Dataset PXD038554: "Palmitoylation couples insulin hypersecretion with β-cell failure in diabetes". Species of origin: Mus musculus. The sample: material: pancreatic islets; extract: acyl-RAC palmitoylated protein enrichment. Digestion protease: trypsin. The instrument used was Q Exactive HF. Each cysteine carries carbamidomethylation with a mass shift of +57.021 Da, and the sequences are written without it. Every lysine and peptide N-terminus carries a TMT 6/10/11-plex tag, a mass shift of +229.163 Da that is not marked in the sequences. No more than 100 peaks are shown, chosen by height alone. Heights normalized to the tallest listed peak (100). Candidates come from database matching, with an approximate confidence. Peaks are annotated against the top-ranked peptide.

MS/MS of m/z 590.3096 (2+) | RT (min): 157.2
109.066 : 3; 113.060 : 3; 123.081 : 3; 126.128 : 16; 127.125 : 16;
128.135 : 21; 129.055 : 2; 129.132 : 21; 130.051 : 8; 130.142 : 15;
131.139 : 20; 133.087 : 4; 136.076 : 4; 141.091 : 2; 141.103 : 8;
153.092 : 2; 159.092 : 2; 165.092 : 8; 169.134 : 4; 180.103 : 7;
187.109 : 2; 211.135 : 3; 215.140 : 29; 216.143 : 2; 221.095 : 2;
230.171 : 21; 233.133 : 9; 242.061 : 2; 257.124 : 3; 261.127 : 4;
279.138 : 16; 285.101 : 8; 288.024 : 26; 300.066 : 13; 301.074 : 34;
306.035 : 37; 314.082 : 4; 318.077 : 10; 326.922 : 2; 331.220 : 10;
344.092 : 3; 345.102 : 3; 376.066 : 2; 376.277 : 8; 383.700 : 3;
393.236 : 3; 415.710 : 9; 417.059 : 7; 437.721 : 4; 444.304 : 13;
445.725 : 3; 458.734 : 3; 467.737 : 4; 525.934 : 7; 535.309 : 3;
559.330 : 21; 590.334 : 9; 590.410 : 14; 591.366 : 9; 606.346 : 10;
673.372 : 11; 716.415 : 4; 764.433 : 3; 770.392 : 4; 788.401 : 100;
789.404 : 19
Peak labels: y2 at 279.138 | b1 at 331.220 | b2 at 444.304 | b3 at 559.330 | b4 at 673.372 | b5 at 788.401 | y2-CH4SO at 215.140 | y2-H2O at 261.127 | b5-H2O at 770.392 | int(DND) at 345.102 | tag ion at 230.171 | reporter at 126.128 | reporter at 127.125 | reporter at 128.135 | reporter at 129.132 | reporter at 130.142 | reporter at 131.139 | y2-CH4SO isotope at 216.143 | b5 isotope at 789.404
Match: TLDNDIM[Oxidation]L (0.99)
Mods: oxidation on M7
Elemental formula: C47[13C]4H87N10[15N]O18S
Intensity explained: 53%
Observed mass: 1178.605 Da
Peptide ends: one end was not made by the enzyme
Residues whose order the peaks leave open: M7-L8